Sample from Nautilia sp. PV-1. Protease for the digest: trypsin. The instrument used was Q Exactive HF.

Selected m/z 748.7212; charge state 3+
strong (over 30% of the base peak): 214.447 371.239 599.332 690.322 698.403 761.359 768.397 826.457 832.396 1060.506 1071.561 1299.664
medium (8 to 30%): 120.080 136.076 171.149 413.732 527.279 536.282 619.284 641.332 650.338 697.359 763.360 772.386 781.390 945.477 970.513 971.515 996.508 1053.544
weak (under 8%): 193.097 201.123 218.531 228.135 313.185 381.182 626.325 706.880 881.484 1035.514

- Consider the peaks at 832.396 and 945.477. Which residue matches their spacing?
  The gap comes to 113.081. The residue that fits is leucine or isoleucine (L/I), residue mass 113.084.

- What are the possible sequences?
  TRIPMVQSGTIDIAAASM(+15.99)THK, probability 99%

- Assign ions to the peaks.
  832.396 y8; 761.359 y7; 698.403 b6; 1060.506 y10; 1299.664 b12; 690.322 y6; 826.457 b7; 768.397 y8-CH4SO; 599.332 b5; 371.239 b3; 1071.561 b10; 1053.544 b10-H2O; 697.359 y7-CH4SO; 619.284 y5; 945.477 y9; 641.332 b12-H2O++; 527.279 b10-H2O++; 996.508 y10-CH4SO; 536.282 b10++; 650.338 b12++; 971.515 b9 M+1; 970.513 b9; 413.732 b7++; 228.135 int VQ; 706.880 b13++; 381.182 y7++; 881.484 y9-CH4SO; 626.325 y6-CH4SO

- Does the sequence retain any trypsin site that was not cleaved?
  The sequence shows 1: after R2.